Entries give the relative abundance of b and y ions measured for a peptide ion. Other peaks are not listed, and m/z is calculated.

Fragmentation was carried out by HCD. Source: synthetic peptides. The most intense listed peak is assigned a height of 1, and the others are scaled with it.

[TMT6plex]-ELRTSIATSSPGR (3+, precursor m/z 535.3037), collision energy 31
175.119; 0.490 <y1>
302.656; 0.060 <y6 2+>
314.703; 0.310 <b3 2+>
329.193; 0.150 <y3>
359.213; 0.470 <b1>
365.226; 0.100 <b4 2+>
408.742; 0.150 <b5 2+>
416.225; 0.170 <y4>
465.285; 0.160 <b6 2+>
500.803; 0.140 <b7 2+>
503.257; 0.380 <y5>
551.327; 0.130 <b8 2+>
594.843; 0.330 <b9 2+>
604.305; 0.530 <y6>
623.349; 0.850 <y12 2+>
638.359; 1.000 <b10 2+>
675.342; 0.590 <y7>
715.396; 0.640 <b12 2+>
788.426; 0.070 <y8>
976.506; 0.090 <y10>

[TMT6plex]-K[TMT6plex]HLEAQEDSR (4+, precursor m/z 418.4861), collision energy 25
175.119; 0.150 <y1>
242.167; 0.060 <b2 3+>
262.151; 0.640 <y2>
279.862; 0.110 <b3 3+>
294.218; 0.040 <b1 2+>
317.643; 0.060 <y5 2+>
322.876; 0.750 <b4 3+>
346.555; 0.450 <b5 3+>
353.162; 0.040 <y6 2+>
362.747; 1.000 <b2 2+>
377.178; 0.320 <y3>
389.241; 0.220 <b6 3+>
419.289; 0.280 <b3 2+>
432.255; 0.050 <b7 3+>
470.598; 0.070 <b8 3+>
483.810; 0.930 <b4 2+>
506.221; 0.670 <y4>
519.329; 0.800 <b5 2+>
583.358; 0.280 <b6 2+>
634.279; 0.240 <y5>
705.316; 0.250 <y6>

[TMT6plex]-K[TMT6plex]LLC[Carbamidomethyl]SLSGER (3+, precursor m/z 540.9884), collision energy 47
175.119; 1.000 <y1>
294.218; 0.490 <b1 2+>
304.162; 0.040 <y2>
350.760; 0.410 <b2 2+>
361.183; 0.050 <y3>
407.302; 0.350 <b3 2+>
448.215; 0.170 <y4>
487.317; 0.390 <b4 2+>
530.833; 0.190 <b5 2+>
561.299; 0.080 <y5>
587.428; 0.120 <b1>
648.331; 0.120 <y6>
700.512; 0.050 <b2>
808.362; 0.120 <y7>
813.596; 0.030 <b3>
921.446; 0.060 <y8>
1034.530; 0.100 <y9>

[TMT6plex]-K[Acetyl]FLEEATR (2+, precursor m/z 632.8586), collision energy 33
175.119; 1.000 <y1>
276.167; 0.100 <y2>
347.204; 0.890 <y3>
395.239; 0.140 <b4 2+>
400.276; 0.930 <b1>
459.760; 0.100 <b5 2+>
476.246; 0.650 <y4>
495.279; 0.020 <b6 2+>
545.803; 0.040 <b7 2+>
547.344; 0.480 <b2>
605.289; 0.150 <y5>
660.428; 0.530 <b3>
718.373; 0.210 <y6>
789.471; 0.660 <b4>
865.441; 0.610 <y7>
918.513; 0.650 <b5>
989.551; 0.330 <b6>
1090.598; 0.210 <b7>

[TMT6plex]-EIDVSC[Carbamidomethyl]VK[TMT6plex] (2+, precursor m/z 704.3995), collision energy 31
359.213; 0.470 <b1>
376.276; 0.390 <y1>
472.297; 0.260 <b2>
475.344; 0.120 <y2>
587.324; 1.000 <b3>
635.375; 0.150 <y3>
686.392; 0.330 <b4>
722.407; 0.490 <y4>
773.424; 0.110 <b5>
821.475; 0.700 <y5>
933.455; 0.130 <b6>
936.502; 0.310 <y6>
1032.523; 0.140 <b7>
1049.586; 0.310 <y7>

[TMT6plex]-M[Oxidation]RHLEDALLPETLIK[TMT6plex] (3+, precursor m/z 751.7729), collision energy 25
376.276; 0.200 <y1>
456.750; 0.020 <b5 2+>
465.297; 0.460 <y6 2+>
489.360; 0.220 <y2>
514.263; 0.230 <b6 2+>
521.839; 0.060 <y7 2+>
549.782; 0.090 <b7 2+>
602.444; 0.100 <y3>
606.324; 0.280 <b8 2+>
662.866; 1.000 <b9 2+>
703.492; 0.140 <y4>
711.392; 0.030 <b10 2+>
775.914; 0.100 <b11 2+>
826.437; 0.080 <b12 2+>
832.534; 0.070 <y5>
882.979; 0.100 <b13 2+>
929.587; 0.830 <y6>
939.521; 0.050 <b14 2+>
1027.519; 0.020 <b6>
1042.671; 0.060 <y7>
1211.640; 0.050 <b8>
1226.792; 0.090 <y9>
1324.724; 0.200 <b9>
1341.819; 0.010 <y10>

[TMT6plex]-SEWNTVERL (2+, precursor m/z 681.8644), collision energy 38
132.102; 0.090 <y1>
288.203; 0.930 <y2>
317.202; 0.490 <b1>
417.246; 0.170 <y3>
446.245; 1.000 <b2>
516.314; 0.130 <y4>
616.317; 0.750 <b8 2+>
617.362; 0.130 <y5>
632.324; 0.470 <b3>
731.405; 0.170 <y6>
746.367; 0.700 <b4>
847.415; 0.780 <b5>
917.484; 0.400 <y7>
946.483; 0.310 <b6>
1046.526; 0.220 <y8>
1075.526; 0.350 <b7>